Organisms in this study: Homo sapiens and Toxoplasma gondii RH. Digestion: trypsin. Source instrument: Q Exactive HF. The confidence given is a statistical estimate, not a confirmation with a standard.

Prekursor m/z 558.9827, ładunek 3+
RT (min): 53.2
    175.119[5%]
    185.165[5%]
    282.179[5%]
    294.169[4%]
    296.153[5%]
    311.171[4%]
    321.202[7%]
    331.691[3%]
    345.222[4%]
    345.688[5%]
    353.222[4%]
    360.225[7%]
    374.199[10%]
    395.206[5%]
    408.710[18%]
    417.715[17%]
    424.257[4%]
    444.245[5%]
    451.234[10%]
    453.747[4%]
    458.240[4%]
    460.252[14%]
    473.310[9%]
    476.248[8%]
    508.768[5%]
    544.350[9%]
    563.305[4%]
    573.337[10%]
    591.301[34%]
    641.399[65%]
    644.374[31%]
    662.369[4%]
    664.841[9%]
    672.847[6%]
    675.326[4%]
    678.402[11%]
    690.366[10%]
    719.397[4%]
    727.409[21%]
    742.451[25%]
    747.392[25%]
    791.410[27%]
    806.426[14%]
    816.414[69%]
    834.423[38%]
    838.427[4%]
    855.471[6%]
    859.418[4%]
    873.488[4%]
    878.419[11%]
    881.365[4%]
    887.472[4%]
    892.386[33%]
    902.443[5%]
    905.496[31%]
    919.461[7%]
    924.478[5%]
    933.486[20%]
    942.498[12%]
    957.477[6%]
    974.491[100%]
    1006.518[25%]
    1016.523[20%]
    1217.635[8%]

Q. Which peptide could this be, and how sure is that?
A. {"HRPAEVGSVTPAIAAAK": 0.99}

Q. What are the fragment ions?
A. 294.17 [b2+]; 296.15 [b5++]; 321.20 [y7++]; 345.69 [b6++]; 360.23 [y4+]; 374.20 [b7++]; 408.71 [b8-H2O++]; 417.72 [b8++]; 424.26 [internal PAIAA]; 444.25 [b4-H2O+]; 458.24 [b9-H2O++]; 473.31 [y5+]; 508.77 [b10-H2O++]; 544.35 [y6+]; 563.31 [a5+]; 591.30 [b5+]; 641.40 [y7+]; 690.37 [b6+]; 719.40 [a7+]; 742.45 [y8+]; 747.39 [b7+]; 806.43 [a8+]; 816.41 [b8-H2O+]; 834.42 [b8+]; 905.50 [a9+]; 933.49 [b9+]; 1016.52 [b10-H2O+]

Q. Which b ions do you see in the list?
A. b2, b5, b6, b7, b8 and b9.

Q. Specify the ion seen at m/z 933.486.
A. The peak at m/z 933.486 is b9+: the first 9 residues (HRPAEVGSV), charge 1+.

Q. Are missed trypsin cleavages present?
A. Missed sites: 0.